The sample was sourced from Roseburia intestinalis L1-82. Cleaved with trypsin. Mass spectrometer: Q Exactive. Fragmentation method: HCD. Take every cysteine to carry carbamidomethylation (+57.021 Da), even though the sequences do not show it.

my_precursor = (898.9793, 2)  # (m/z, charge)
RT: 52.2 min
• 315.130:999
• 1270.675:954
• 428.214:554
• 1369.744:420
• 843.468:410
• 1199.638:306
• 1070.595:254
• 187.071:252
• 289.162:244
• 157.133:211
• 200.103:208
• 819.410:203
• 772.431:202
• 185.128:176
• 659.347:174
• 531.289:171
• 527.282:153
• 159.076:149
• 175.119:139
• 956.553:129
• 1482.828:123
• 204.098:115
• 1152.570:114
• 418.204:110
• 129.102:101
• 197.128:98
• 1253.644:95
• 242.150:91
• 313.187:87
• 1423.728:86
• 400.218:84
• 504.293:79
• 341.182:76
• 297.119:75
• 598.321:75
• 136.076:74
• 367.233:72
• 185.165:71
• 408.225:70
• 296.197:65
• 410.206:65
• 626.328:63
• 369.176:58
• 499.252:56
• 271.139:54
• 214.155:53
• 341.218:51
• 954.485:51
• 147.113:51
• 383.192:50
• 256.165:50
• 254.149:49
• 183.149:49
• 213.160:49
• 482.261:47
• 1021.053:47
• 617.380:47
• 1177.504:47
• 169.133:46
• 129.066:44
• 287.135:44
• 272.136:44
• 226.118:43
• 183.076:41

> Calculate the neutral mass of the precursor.
1795.944 Da = 2 × (m/z − 1.00728).

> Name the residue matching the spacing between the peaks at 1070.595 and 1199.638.
The spacing comes out at 129.043. That corresponds to glutamate (E), residue mass 129.043.

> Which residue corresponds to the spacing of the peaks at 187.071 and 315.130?
Gap 128.059: glutamine (Q), residue mass 128.059.

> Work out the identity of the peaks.
* 175.119 = y1 +R
* 289.162 = y2 +N
* 418.204 = y3 +E
* 531.289 = y4 +L
* 659.347 = y5 +Q
* 772.431 = y6 +L
* 843.468 = y7 +A
* 956.553 = y8 +I
* 1070.595 = y9 +N
* 1199.638 = y10 +E
* 1270.675 = y11 +A
* 1369.744 = y12 +V
* 1482.828 = y13 +L
* 187.071 = b2 +DA
* 315.130 = b3 +Q
* 428.214 = b4 +L
* 527.282 = b5 +V
* 598.321 = b6 +A
* 954.485 = b9 +ENI
* 272.136 = y2-NH3
* 1253.644 = y11-NH3
* 297.119 = b3-H2O
* 410.206 = b4-H2O
* 159.076 = a2
* 287.135 = a3
* 400.218 = a4
* 157.133 = int IA-CO
* 185.128 = int IA
* 185.165 = int LV-CO
* 200.103 = int AQ
* 213.160 = int LV
* 214.155 = int QL-CO
* 242.150 = int QL
* 313.187 = int AQL
* 341.218 = int QLV

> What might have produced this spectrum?
1. DAQLVAENIALQLENR, probability 99%

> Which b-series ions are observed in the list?
b2, b3, b4, b5, b6 and b9.

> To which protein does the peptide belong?
Small ribosomal subunit protein uS3 (rpsC, C7GCZ9), residues 111 to 126.

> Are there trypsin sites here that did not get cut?
No site was missed.

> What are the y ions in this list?
y1, y2, y3, y4, y5, y6, y7, y8, y9, y10, y11, y12 and y13.